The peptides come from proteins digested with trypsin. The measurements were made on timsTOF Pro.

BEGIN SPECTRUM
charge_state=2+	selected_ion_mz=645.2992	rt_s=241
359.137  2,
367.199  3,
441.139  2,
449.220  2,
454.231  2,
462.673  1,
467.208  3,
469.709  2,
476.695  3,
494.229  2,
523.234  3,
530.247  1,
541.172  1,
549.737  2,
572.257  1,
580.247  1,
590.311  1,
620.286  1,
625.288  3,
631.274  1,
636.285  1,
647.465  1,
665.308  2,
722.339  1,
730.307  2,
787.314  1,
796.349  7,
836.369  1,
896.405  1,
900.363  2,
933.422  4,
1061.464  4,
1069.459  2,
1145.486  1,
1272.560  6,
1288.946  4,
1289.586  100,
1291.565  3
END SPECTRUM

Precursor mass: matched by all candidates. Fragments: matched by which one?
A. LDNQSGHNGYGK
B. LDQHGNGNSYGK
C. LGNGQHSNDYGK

Choice B, LDQHGNGNSYGK. Count the b and y ions that match: 2 for A, 10 for B and 1 for C.

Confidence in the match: almost certain
Marked peaks: {"1289.586": "prec", "796.349": "y8", "933.422": "y9", "1061.464": "y10", "467.208": "y9++", "367.199": "y3", "625.288": "y6", "665.308": "b6", "454.231": "y4", "494.229": "b4", "580.247": "y11-NH3++", "636.285": "prec-H2O++", "836.369": "b8"}